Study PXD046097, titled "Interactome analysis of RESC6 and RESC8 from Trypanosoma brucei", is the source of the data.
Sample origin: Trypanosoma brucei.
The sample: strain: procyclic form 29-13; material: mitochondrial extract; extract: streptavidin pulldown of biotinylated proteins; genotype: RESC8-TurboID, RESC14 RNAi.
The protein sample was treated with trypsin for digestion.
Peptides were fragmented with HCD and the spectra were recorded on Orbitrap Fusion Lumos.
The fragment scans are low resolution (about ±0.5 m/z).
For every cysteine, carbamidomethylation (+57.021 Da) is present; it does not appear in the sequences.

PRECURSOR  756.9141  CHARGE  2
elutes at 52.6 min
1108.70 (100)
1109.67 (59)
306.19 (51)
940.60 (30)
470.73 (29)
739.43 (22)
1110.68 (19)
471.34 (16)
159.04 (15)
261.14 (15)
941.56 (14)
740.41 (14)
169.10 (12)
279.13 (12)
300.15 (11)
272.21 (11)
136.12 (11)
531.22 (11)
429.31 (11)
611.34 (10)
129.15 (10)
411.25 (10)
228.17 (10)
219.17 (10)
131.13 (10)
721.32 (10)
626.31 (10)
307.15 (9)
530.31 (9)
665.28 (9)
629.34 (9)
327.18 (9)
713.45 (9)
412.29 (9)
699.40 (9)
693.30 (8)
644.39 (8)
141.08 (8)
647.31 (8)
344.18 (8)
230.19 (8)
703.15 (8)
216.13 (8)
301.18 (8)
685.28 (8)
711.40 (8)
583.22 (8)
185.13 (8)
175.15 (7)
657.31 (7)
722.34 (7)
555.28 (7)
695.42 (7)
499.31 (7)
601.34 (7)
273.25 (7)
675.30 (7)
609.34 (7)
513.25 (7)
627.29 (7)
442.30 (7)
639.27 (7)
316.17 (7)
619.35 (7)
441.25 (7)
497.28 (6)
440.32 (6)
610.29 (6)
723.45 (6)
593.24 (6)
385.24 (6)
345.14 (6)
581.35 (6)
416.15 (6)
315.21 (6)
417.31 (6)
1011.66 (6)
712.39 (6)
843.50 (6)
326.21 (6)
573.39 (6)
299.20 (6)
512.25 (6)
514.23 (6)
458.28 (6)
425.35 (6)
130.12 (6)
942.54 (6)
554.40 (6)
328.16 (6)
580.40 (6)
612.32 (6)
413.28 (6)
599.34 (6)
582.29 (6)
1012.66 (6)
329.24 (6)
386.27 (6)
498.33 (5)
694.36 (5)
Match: SAFVPAPGSSLLNPR [firm, 99%]
Modified residues: none; Formula: C68H109N19O20; Backbone bonds with an ion: 12 of 14; Observed mass: 1511.814 Da; Stretches of unproven order: G8-S9, S10-L11
Peak identities:
131.13  a(2)+
141.08  b(2)-H2O+
159.04  b(2)+
175.15  y(1)+
272.21  y(2)+
306.19  b(3)+
386.27  y(3)+
470.73  y(9)++
499.31  y(4)+
555.28  b(6)-H2O+
573.39  b(6)+
699.40  y(6)+
713.45  y(14)++
843.50  y(8)+
940.60  y(9)+
941.56  y(9)+ isotope
1011.66  y(10)+
1108.70  y(11)+
1109.67  y(11)+ isotope